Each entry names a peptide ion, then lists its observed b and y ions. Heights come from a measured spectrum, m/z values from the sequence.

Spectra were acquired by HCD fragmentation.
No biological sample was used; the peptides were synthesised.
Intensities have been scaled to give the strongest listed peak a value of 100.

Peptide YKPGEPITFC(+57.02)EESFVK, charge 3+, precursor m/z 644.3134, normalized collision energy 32
[
(147.113 30) "y1"
(197.128 3) "y3++"
(246.181 18) "y2"
(292.166 39) "b2"
(336.671 53) "b6++"
(389.218 9) "b3"
(393.250 12) "y3"
(443.737 5) "b8++"
(449.702 15) "y7++"
(480.282 33) "y4"
(517.271 2) "b9++"
(523.237 13) "y8++"
(573.760 2) "y9++"
(575.282 20) "b5"
(609.324 32) "y5"
(672.335 13) "b6"
(678.829 11) "y11++"
(738.367 60) "y6"
(785.419 21) "b7"
(820.387 10) "y14++"
(886.467 18) "b8"
(898.398 100) "y7"
(1033.535 8) "b9"
(1045.466 52) "y8"
(1146.514 60) "y9"
(1259.598 6) "y10"
(1356.650 10) "y11"
(1542.714 2) "y13"
]

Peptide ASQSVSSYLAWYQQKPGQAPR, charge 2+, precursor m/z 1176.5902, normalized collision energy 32
[
(175.119 11) "y1"
(272.172 14) "y2"
(287.135 3) "b3"
(343.209 10) "y3"
(374.167 11) "b4"
(528.289 6) "y5"
(625.342 100) "y6"
(715.370 5) "y12++"
(753.437 23) "y7"
(771.912 5) "y13++"
(853.444 4) "y14++"
(881.495 14) "y8"
(923.447 5) "b9"
(940.476 9) "y16++"
(941.460 5) "b17++"
(994.484 5) "b10"
(1009.554 26) "y9"
(1033.526 5) "y18++"
(1172.617 44) "y10"
(1358.696 45) "y11"
(1429.734 36) "y12"
(1542.818 22) "y13"
(1705.881 8) "y14"
(1879.945 17) "y16"
(1881.913 6) "b17"
(1979.013 4) "y17"
]

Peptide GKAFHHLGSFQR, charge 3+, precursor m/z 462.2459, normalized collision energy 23
[
(175.119 2) "y1"
(186.124 24) "b2"
(257.161 3) "b3"
(303.178 1) "y2"
(339.677 16) "b6++"
(354.195 3) "y6++"
(396.219 32) "b7++"
(404.229 1) "b4"
(422.725 23) "y7++"
(424.730 4) "b8++"
(450.246 2) "y3"
(468.246 2) "b9++"
(491.254 15) "y8++"
(537.278 4) "y4"
(541.288 9) "b5"
(541.780 1) "b10++"
(564.789 17) "y9++"
(594.299 33) "y5"
(600.307 100) "y10++"
(605.809 2) "b11++"
(678.347 4) "b6"
(707.383 11) "y6"
(844.442 5) "y7"
]

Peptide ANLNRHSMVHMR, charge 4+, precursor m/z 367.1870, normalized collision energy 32
[
(175.119 60) "y1"
(186.087 12) "b2"
(222.113 34) "y3++"
(254.125 10) "y6+++"
(271.647 9) "y4++"
(306.159 55) "y2"
(337.167 5) "y5++"
(380.683 10) "y6++"
(389.859 4) "y9+++"
(397.207 5) "b7++"
(413.214 2) "b4"
(427.554 8) "y10+++"
(431.210 8) "b11+++"
(443.218 100) "y3"
(449.213 5) "y7++"
(465.568 4) "y11+++"
(527.263 8) "y8++"
(542.287 60) "y4"
(584.285 41) "y9++"
(640.827 9) "y10++"
(646.311 18) "b11++"
(673.327 24) "y5"
(760.359 26) "y6"
(897.418 8) "y7"
]

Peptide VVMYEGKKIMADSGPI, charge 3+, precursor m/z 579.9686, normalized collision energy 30
[
(132.102 5) "y1"
(199.144 68) "b2"
(229.155 100) "y2"
(286.176 10) "y3"
(330.185 17) "b3"
(373.208 4) "y4"
(493.248 5) "b4"
(590.317 2) "b10++"
(622.291 5) "b5"
(625.835 2) "b11++"
(683.349 3) "b12++"
(704.861 9) "y13++"
(726.865 2) "b13++"
(755.376 32) "b14++"
(770.381 39) "y14++"
(803.902 3) "b15++"
(819.915 8) "y15++"
(931.492 3) "y9"
(1116.608 1) "y11"
(1245.651 2) "y12"
]

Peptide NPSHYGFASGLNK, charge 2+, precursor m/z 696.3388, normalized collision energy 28
[
(147.113 23) "y1"
(212.103 41) "b2"
(261.156 53) "y2"
(299.135 12) "b3"
(374.240 6) "y3"
(431.261 17) "y4"
(436.194 28) "b4"
(509.723 3) "b10++"
(518.293 23) "y5"
(547.275 75) "y10++"
(566.265 3) "b11++"
(589.330 20) "y6"
(590.791 69) "y11++"
(599.257 25) "b5"
(623.286 6) "b12++"
(639.317 93) "y12++"
(656.279 3) "b6"
(736.399 12) "y7"
(793.420 91) "y8"
(803.347 11) "b7"
(874.384 13) "b8"
(956.484 100) "y9"
(961.416 7) "b9"
(1018.438 16) "b10"
(1093.542 62) "y10"
(1131.522 28) "b11"
(1180.575 26) "y11"
(1245.565 16) "b12"
]

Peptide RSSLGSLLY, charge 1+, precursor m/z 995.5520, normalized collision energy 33
[
(295.165 9) "y2"
(331.172 19) "b3"
(444.257 16) "b4"
(501.278 17) "b5"
(588.310 23) "b6"
(701.394 37) "b7"
(814.478 100) "b8"
]

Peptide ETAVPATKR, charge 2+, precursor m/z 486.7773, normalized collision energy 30
[
(175.119 6) "y1"
(231.098 3) "b2"
(286.679 15) "y5++"
(302.135 20) "b3"
(336.214 2) "y6++"
(401.203 2) "b4"
(422.256 3) "y8++"
(572.352 100) "y5"
(671.420 6) "y6"
(742.457 14) "y7"
]

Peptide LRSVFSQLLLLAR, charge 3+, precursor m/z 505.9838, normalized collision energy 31
[
(175.119 27) "y1"
(246.156 15) "y2"
(345.700 7) "b6++"
(359.240 42) "y3"
(409.730 9) "b7++"
(456.293 15) "b4"
(466.272 8) "b8++"
(472.324 100) "y4"
(585.408 97) "y5"
(603.361 21) "b5"
(690.393 12) "b6"
(698.492 38) "y6"
(818.452 77) "b7"
(931.536 36) "b8"
(1044.620 9) "b9"
]

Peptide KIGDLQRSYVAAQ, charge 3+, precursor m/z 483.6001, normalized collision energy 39
[
(147.076 100) "y1"
(218.114 22) "y2"
(242.186 5) "b2"
(289.151 1) "y3"
(299.208 1) "b3"
(406.243 2) "b7++"
(414.235 4) "b4"
(449.759 7) "b8++"
(527.319 1) "b5"
(531.291 23) "b9++"
(580.825 13) "b10++"
(604.307 1) "y11++"
(616.343 5) "b11++"
(651.862 1) "b12++"
(655.377 1) "b6"
(794.416 1) "y7"
(811.478 1) "b7"
(898.510 1) "b8"
(1035.558 1) "y9"
(1061.574 7) "b9"
(1160.642 1) "b10"
(1231.679 1) "b11"
]